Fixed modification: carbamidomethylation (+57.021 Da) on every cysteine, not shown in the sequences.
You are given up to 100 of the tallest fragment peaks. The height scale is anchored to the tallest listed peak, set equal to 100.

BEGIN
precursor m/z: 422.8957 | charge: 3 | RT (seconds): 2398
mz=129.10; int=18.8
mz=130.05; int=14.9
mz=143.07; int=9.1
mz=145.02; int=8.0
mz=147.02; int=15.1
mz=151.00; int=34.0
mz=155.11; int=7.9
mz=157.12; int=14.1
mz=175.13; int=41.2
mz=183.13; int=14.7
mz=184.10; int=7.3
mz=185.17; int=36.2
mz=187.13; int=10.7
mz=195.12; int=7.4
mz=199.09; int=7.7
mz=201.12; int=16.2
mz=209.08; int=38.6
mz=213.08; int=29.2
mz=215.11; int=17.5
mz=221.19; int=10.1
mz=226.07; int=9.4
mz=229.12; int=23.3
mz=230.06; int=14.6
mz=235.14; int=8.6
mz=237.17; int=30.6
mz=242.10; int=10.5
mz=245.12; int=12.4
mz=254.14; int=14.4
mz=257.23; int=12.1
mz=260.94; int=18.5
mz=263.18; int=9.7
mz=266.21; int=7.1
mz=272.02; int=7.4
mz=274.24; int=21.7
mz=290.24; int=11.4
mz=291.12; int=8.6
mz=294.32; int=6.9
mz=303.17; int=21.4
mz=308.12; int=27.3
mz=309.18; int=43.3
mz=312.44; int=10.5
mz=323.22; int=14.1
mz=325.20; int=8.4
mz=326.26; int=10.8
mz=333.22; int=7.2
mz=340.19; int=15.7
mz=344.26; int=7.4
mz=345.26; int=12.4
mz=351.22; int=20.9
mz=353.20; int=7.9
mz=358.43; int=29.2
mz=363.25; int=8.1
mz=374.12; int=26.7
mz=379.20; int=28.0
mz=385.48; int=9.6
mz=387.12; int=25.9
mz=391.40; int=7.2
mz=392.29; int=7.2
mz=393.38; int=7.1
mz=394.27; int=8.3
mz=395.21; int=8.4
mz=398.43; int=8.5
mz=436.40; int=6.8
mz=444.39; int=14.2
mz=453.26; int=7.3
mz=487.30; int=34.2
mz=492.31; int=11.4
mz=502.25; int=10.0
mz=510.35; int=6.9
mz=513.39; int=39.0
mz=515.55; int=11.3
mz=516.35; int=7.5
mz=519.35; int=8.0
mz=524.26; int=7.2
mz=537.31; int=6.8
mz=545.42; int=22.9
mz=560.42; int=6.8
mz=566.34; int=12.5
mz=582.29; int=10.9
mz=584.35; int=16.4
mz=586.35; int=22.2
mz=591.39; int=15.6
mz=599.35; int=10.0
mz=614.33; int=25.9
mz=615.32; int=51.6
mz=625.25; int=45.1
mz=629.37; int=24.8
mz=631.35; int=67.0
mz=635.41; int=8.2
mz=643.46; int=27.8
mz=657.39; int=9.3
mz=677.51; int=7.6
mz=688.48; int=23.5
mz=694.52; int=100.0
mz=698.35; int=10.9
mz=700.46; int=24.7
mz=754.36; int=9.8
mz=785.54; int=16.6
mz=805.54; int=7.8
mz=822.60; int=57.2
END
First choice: HVAAMDEPLKR
Confidence in the match: 99%
Modifications: none
Chemical formula: C54H91N17O16S
Calculated monoisotopic mass: 1265.6550 Da
Share of listed intensity explained: 17%
Observed mass: 1265.665 Da
Residues the ladder does not order: H1-V2, A4-M5, P8-L9
Fragment assignments: y1-H2O+ (157.12) | y1+ (175.13) | a2+ (209.08) | b2+ (237.17) | y2+ (303.17) | b3+ (308.12) | b4+ or y6++ (379.20) | b5+ (510.35) | y4+ (513.39) | b6+ (625.25) | b7+ (754.36)

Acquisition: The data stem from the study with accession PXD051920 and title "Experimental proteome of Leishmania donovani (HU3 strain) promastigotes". The material is from Leishmania donovani. Deep proteome profiling of Leishmania donovani HU3 promastigotes used for proteogenomic re-annotation of the genome, including new protein-coding genes, N-terminal extensions and post-translational modifications. A single cultured sample was digested by different procedures (S-Trap or in-gel, trypsin or chymotrypsin) and analysed by LC-MS/MS; there are no experimental groups. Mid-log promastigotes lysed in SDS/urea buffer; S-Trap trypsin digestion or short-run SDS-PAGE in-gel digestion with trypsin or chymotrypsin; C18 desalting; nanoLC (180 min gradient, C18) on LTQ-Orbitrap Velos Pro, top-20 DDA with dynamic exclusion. Sample conditions: strain: HU3; material: promastigote cells; time: mid-logarithmic growth phase; medium: RPMI with 10% fetal bovine serum and hemin. Cleaved with trypsin. Measured on LTQ Orbitrap Velos. Low-resolution MS/MS; allow 0.5 m/z on fragment masses.